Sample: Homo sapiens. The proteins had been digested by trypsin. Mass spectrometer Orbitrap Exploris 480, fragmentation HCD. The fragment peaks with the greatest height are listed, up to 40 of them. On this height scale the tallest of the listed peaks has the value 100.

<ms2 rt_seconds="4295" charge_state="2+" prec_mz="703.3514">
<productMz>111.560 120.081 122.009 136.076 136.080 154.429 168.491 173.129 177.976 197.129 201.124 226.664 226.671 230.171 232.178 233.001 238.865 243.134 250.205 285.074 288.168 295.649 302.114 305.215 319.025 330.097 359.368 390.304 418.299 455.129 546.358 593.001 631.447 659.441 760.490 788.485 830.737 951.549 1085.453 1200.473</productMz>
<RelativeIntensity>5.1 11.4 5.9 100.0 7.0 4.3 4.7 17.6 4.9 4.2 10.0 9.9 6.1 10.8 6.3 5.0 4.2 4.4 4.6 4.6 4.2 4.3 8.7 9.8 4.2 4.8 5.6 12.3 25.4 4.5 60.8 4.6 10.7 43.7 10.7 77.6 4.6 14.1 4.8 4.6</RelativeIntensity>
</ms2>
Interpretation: (+304.21)-LQLEYC(+45.99)SLS
ID confidence: highly likely, 95%
Mods: a TMTpro tag on the N-terminus and methylthio (MMTS) blocking on C6; Elemental formula: C55[13C]7H101N11[15N]2O19S2; Matched intensity: 69%; Backbone bonds with an ion: 5 of 8; Taxon: Homo sapiens; Precursor neutral mass: 1404.688 Da; Cleavage: one end was not made by the enzyme; Order not shown by the fragments: C6-S9
Assigned peaks: imm Y 136.076; y2-18 201.124; internal LE 243.134; whole tag 305.215; a1 390.304; b1 418.299; b2 546.358; a3 631.447; b3 659.441; a4 760.490; b4 788.485; b5 951.549